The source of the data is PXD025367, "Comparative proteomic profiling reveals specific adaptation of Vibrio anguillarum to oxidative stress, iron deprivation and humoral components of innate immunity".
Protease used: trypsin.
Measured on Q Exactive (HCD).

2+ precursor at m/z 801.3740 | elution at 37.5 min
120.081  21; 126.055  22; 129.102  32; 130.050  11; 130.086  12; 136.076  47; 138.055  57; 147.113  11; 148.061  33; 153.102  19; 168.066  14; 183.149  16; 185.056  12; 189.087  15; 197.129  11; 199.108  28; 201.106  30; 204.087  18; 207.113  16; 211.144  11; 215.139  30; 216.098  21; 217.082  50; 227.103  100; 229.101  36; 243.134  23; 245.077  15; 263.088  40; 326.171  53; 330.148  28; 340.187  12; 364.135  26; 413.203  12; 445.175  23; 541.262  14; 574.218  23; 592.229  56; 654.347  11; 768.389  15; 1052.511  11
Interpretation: LEPEVSQLNPMTDE
Match probability: 90%
Other possibilities: n/a
Mods: none
Formula: C67H108N16O27S
Matched intensity: 39%
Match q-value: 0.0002
Peak annotations: 130.050 y1-H2O; 148.061 y1; 215.139 a2; 243.134 b2; 245.077 y2-H2O; 263.088 y2; 326.171 internal PEV; 330.148 internal PMT; 340.187 b3; 364.135 y3; 413.203 internal PEVS; 445.175 internal PMTD; 541.262 internal PEVSQ; 574.218 y5-H2O; 592.229 y5; 654.347 internal PEVSQL